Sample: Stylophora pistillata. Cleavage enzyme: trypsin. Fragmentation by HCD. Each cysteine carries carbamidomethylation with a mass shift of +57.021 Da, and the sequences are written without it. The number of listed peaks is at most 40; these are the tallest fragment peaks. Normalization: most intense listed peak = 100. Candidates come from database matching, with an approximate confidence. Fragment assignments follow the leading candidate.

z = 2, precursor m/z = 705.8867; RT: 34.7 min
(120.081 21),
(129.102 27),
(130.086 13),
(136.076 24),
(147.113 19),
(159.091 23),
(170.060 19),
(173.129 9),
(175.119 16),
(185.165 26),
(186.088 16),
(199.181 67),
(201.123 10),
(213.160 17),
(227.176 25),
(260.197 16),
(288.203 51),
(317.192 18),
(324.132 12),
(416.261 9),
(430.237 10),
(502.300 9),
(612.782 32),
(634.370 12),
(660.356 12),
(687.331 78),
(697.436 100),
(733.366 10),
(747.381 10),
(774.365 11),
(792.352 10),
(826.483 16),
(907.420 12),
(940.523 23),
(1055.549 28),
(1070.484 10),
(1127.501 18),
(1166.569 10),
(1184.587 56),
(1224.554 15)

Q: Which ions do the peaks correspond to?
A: {"697.436": "y7", "199.181": "a2", "1184.587": "y11", "1055.549": "y10", "185.165": "int LV-CO", "227.176": "b2", "940.523": "y9", "317.192": "y3", "213.160": "int LV", "826.483": "y8", "175.119": "y1", "1166.569": "y11-H2O", "416.261": "y4"}

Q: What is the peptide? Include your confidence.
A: {"LIEDNEPALVAAR": "99%"}

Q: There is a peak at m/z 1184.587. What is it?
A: It is y11 at m/z 1184.587: the last 11 residues (EDNEPALVAAR), charge 1+.

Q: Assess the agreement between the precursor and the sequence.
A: The m/z calculates to 705.8830, so the error is +5.2 ppm.

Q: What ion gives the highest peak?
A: m/z 697.436 corresponds to y7, i.e. the last 7 residues (PALVAAR), charge 1+.